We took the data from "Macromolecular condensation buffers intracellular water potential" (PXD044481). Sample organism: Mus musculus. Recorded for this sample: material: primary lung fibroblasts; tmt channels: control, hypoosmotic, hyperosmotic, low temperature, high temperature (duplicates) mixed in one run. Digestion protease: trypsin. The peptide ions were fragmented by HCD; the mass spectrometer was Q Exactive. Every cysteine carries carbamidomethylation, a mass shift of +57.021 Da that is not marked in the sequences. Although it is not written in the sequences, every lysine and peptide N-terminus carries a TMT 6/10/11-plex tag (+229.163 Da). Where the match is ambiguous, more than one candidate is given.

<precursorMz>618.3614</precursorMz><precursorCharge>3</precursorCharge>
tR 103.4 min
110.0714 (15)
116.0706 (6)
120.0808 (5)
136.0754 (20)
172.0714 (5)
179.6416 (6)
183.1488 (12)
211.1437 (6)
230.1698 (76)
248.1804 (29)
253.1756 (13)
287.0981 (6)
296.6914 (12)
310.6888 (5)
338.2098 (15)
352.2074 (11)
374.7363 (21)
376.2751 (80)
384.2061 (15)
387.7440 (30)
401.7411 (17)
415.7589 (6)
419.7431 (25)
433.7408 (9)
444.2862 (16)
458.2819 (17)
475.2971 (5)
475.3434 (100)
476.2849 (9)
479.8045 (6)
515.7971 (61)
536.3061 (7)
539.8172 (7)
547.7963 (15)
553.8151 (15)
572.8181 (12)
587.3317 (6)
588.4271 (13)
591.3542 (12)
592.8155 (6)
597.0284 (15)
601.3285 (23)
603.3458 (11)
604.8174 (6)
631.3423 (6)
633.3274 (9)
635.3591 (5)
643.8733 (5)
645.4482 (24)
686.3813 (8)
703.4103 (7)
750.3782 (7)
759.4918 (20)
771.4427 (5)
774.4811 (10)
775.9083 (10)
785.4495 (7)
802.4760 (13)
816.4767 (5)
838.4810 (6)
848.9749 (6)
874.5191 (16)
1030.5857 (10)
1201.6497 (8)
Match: RFSM[Oxidation]VIDNGIVK, very strong
PTMs: oxidation on M4 | Molecular formula: C77[13C]8H143N19[15N]2O22S | Monoisotopic mass: 1852.0646 Da | Precursor error: -1.2 ppm | Intensity explained: 47% | Backbone bonds with an ion: 9 of 11 | Source protein: Peroxiredoxin-5, mitochondrial (Prdx5, P99029) | Organism: Mus musculus | Order not shown by the fragments: R1-S3
Fragment ions: 376.28 is y1+, 475.34 is y2+, 588.43 is y3+, 645.45 is y4+, 759.49 is y5+, 874.52 is y6+, 310.69 is b3++, 384.21 is b4++, 433.74 is b5++, 547.80 is b7++, 604.82 is b8++, 633.33 is b9++, 603.35 is b3-NH3+, 703.41 is b4-CH4SO+, 750.38 is b4-NH3+, 802.48 is b5-CH4SO+, 1030.59 is b7-CH4SO+, 1201.65 is b9-CH4SO+, 597.03 is prec-CH4SO+++, 287.10 is internal-DNG, 120.08 is F immonium, 230.17 is cleaved tag